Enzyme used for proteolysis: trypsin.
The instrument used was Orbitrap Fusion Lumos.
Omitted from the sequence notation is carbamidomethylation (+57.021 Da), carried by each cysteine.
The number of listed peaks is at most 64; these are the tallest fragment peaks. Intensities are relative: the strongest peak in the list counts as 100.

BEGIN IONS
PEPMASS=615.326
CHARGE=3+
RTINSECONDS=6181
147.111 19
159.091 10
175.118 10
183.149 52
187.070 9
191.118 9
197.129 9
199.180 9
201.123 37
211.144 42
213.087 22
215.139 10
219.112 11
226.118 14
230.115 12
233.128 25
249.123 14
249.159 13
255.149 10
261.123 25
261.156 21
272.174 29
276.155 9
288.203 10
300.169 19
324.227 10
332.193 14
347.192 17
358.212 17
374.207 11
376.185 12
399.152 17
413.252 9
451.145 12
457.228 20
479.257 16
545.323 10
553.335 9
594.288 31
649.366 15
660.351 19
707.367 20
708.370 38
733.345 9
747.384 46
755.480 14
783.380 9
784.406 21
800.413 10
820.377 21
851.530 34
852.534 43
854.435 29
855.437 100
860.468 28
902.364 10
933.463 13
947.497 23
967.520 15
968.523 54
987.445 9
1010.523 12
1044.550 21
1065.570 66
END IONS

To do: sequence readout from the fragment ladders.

The 3+ precursor ion, m/z 615.326, has neutral mass 1842.956 Da.

Take water plus a proton (19.018) as the start and read the y series from the C-terminus:
y1 147.111: +128.093 = K
y2 276.155: +129.044 = E
y3 347.192: +71.037 = A
y5 545.323: +198.131 = a gap consistent with V + V
y6 660.351: +115.028 = D
y7 747.384: +87.033 = S
y8 860.468: +113.084 = L/I
y9 947.497: +87.029 = S
y10 1044.550: +97.053 = P
MH+ minus the last y ion: 799.41 = an unassigned stretch

b series read N-terminus first; origin at a proton (1.007):
b2 300.169: +299.162 = a gap, perhaps L/I + W
b3 413.252: +113.083 = L/I
b(n) 800.413: +387.161 = an unassigned stretch

Sequence with mass gaps: [299.162 Da]L[387.161 Da]PSLSD[198.131 Da]AEK. Any L could be I.

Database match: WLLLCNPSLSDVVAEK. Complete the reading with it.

299.162: WL, 299.163 by calculation
387.161: LC(cam)N, 387.158 by calculation
198.131: VV, 198.137 by calculation
The whole peptide comes to 1842.955 Da, against 1842.956 measured.

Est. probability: 99%
Labelled peaks: 147.111 -> y1 +K, 276.155 -> y2 +E, 347.192 -> y3 +A, 545.323 -> y5 +VV, 660.351 -> y6 +D, 747.384 -> y7 +S, 860.468 -> y8 +L, 947.497 -> y9 +S, 1044.550 -> y10 +P, 300.169 -> b2 +WL, 413.252 -> b3 +L, 800.413 -> b6 +LCN, 783.380 -> b6-NH3, 272.174 -> a2, 159.091 -> immonium W